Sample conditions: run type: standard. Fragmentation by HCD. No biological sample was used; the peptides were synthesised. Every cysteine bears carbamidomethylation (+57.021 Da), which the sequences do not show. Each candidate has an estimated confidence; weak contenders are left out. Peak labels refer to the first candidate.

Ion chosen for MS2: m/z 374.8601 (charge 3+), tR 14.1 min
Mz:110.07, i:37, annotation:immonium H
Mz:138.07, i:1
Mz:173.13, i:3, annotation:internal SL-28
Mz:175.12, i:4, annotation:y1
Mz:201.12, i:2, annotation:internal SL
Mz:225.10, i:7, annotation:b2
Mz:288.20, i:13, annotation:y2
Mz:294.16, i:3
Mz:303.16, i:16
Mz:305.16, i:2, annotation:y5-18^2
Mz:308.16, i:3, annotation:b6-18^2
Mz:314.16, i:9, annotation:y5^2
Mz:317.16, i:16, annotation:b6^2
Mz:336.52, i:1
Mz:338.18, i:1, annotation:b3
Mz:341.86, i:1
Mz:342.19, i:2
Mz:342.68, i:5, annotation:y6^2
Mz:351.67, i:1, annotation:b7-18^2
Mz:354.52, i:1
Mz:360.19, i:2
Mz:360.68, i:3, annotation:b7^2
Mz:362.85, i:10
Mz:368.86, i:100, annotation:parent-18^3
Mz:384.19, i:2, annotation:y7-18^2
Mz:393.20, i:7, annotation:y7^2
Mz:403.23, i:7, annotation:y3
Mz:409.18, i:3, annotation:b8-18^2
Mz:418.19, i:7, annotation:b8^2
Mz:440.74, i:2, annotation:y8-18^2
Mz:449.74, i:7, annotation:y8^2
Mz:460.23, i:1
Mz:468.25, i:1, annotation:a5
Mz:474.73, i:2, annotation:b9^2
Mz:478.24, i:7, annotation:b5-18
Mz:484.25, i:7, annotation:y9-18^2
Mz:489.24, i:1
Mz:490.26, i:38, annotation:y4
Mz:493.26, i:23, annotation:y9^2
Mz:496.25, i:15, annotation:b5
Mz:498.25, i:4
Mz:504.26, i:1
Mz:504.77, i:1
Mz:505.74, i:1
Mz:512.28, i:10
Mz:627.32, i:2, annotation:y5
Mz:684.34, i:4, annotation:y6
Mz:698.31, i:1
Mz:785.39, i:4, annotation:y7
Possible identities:
1. HSLTGHSDIR (prob. 0.99)
Modifications: none; Calculated mass: 1121.5578 Da; Mass error: +0.6 ppm; Share of listed intensity explained: 86%; Residues the ladder does not order: none